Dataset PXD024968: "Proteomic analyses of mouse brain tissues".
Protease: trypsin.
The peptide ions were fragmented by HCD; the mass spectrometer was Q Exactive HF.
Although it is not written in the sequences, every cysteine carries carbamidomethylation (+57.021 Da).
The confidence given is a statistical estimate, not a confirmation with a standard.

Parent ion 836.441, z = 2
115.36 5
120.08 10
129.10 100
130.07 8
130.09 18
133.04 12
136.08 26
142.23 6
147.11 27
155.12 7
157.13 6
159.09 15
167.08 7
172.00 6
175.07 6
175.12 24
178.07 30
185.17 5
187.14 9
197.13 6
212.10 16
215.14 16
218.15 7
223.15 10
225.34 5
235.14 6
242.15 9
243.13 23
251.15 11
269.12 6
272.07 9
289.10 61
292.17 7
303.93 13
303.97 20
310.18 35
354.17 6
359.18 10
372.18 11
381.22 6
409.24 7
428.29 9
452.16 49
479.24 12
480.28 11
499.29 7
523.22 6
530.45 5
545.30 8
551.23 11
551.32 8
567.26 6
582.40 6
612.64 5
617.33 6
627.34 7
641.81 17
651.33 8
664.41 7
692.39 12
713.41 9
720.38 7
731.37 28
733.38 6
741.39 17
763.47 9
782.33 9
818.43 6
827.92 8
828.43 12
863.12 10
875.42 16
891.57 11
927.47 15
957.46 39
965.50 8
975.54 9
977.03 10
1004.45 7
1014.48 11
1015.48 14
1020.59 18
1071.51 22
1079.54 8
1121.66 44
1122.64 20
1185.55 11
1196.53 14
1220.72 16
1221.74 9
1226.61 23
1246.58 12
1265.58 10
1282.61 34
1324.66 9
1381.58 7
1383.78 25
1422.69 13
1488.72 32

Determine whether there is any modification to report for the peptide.
Modifications to report: none.

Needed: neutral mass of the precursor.
Using (m/z − 1.00728) × 2, the mass is 1670.867 Da.

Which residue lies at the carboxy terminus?
It is lysine (K).

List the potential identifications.
CQYVTEKVLAAVYK [near certain]

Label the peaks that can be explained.
147.11 is y1 | 310.18 is y2 | 409.24 is y3 | 480.28 is y4 | 551.32 is y5 | 664.41 is y6 | 763.47 is y7 | 891.57 is y8 | 1020.59 is y9 | 1121.66 is y10 | 1220.72 is y11 | 1383.78 is y12 | 692.39 is y12^2 | 289.10 is b2 | 452.16 is b3 | 551.23 is b4 | 129.10 is y1-H2O | 130.09 is y1-NH3 | 292.17 is y2-H2O | 272.07 is b2-NH3 | 133.04 is a1 | 827.92 is p-NH3^2 | 242.15 is int. AAV | 136.08 is Y immonium | 828.43 is p-NH3^2 iso1

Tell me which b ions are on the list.
b2, b3 and b4.

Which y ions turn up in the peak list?
y1, y2, y3, y4, y5, y6, y7, y8, y9, y10, y11 and y12.

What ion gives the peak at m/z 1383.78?
m/z 1383.78, ion y12, the last 12 residues (YVTEKVLAAVYK), charge 1+.

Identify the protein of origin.
Fructose-bisphosphate aldolase C (Aldoc, P05063), residues 202 to 215; number of other genes with the same peptide: 3.